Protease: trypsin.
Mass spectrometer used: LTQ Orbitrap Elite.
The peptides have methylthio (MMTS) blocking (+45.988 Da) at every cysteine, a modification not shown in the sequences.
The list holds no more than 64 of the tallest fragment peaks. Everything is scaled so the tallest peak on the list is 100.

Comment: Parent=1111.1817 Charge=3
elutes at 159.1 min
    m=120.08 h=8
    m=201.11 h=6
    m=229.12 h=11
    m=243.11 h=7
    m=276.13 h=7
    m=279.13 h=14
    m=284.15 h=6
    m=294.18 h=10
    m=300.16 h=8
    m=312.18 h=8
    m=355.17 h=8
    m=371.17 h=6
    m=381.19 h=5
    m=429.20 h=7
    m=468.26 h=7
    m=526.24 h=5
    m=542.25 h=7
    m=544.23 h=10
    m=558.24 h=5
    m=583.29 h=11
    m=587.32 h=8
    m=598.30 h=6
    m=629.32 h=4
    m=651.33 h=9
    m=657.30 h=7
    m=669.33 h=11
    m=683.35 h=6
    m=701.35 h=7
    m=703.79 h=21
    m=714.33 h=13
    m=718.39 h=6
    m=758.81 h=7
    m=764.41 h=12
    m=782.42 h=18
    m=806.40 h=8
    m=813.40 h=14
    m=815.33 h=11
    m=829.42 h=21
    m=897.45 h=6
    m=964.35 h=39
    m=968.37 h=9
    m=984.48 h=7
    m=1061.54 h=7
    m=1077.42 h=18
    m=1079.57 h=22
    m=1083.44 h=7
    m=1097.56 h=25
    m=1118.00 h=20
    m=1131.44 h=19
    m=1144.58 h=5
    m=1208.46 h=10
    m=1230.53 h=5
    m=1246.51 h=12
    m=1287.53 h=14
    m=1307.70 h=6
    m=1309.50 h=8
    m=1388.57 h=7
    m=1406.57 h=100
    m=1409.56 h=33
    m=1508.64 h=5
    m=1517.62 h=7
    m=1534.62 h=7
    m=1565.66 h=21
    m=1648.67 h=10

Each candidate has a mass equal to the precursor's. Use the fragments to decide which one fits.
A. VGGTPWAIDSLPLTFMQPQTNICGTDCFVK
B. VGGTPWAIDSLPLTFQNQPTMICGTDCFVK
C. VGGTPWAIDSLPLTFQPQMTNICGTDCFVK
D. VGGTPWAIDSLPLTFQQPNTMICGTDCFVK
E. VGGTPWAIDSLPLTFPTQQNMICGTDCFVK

Best fit: B
The number of matched b and y ions is 13 for A, 18 for B, 13 for C, 15 for D and 13 for E.

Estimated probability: 98%
Peak annotations: {"1406.57": "y12", "964.35": "y8", "1097.56": "b11", "1079.57": "b11-H2O", "703.79": "y12^2", "1118.00": "y19^2", "1077.42": "y9", "782.42": "b8", "764.41": "b8-H2O", "229.12": "internal ID", "583.29": "internal PWAID", "669.33": "b7", "815.33": "y7", "1648.67": "y14", "1208.46": "y10", "651.33": "b7-H2O", "120.08": "imm(F)", "587.32": "internal PLTFQ", "355.17": "internal PWA", "1309.50": "y11", "300.16": "internal AID", "243.11": "internal QN", "758.81": "y13-H2O^2", "984.48": "b10", "1517.62": "y13-NH3", "276.13": "internal FQ", "1534.62": "y13", "1388.57": "y12-H2O", "542.25": "y4", "897.45": "b9", "1307.70": "b13", "598.30": "b6", "371.17": "internal QNQ"}